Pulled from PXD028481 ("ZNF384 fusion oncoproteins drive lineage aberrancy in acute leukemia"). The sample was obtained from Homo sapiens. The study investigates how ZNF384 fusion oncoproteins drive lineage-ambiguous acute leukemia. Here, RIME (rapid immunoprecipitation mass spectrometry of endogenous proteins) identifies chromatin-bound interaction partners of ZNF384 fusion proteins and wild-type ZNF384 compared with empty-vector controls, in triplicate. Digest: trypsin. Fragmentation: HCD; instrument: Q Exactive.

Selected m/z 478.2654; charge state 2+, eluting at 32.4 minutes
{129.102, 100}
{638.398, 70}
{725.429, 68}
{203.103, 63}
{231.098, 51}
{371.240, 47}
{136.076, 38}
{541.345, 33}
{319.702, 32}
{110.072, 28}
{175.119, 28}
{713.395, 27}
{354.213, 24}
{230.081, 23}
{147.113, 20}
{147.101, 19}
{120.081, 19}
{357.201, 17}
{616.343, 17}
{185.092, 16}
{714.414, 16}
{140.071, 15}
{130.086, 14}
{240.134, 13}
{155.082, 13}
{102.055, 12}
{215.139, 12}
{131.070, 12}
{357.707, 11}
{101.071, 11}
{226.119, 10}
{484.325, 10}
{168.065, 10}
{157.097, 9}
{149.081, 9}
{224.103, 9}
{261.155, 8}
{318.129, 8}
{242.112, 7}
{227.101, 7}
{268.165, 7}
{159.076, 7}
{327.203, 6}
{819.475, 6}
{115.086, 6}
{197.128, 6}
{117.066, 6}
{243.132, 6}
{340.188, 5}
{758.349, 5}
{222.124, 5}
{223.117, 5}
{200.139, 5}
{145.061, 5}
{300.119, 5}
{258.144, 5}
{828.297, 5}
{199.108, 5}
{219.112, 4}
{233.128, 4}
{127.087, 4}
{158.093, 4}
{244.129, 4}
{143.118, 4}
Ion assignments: 175.119: y1 +R, 371.240: y3 +PV, 484.325: y4 +I, 541.345: y5 +G, 638.398: y6 +P, 319.702: y6++, 725.429: y7 +S, 231.098: b2 +TE, 318.129: b3 +S, 158.093: y1-NH3, 354.213: y3-NH3, 300.119: b3-H2O, 203.103: a2, 127.087: int PG-CO, 155.082: int PG, 157.097: int SP-CO, 185.092: int SP, 197.128: int PV, 224.103: int SPG-H2O, 242.112: int SPG, 268.165: int PGI, 102.055: imm E
Best match: TESPGIPVR, confident
Mods: none; Backbone bonds with an ion: 6 of 8; Measured neutral mass: 954.516 Da; Residues whose order the peaks leave open: T1-E2, P7-V8